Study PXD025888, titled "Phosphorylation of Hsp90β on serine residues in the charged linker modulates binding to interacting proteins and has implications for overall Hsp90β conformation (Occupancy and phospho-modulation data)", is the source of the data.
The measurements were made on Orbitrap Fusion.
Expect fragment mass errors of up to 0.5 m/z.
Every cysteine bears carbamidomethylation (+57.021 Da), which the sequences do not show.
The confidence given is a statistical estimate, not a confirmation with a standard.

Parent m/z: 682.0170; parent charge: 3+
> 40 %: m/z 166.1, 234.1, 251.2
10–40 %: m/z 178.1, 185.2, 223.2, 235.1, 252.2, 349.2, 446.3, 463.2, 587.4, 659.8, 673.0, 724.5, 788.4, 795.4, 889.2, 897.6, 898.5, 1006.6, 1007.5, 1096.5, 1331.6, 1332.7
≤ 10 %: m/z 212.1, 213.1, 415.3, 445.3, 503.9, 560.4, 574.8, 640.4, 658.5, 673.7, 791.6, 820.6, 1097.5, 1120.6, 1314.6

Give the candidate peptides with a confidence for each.
LHPDK(+8.01)NPNNPNAHGDFLK(+8.01)
Est. probability: 99%

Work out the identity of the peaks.
y3 415.3, y5 587.4, y6 724.5, y7 795.4, y9 1006.6, y9++ 503.9, y10 1120.6, y12 1331.6, y14++ 791.6, y16++ 897.6, b2 251.2, b4 463.2, b16++ 889.2, y12-NH3 1314.6, b4-H2O 445.3, a2 223.2, y9 isotope 1007.5, y12 isotope 1332.7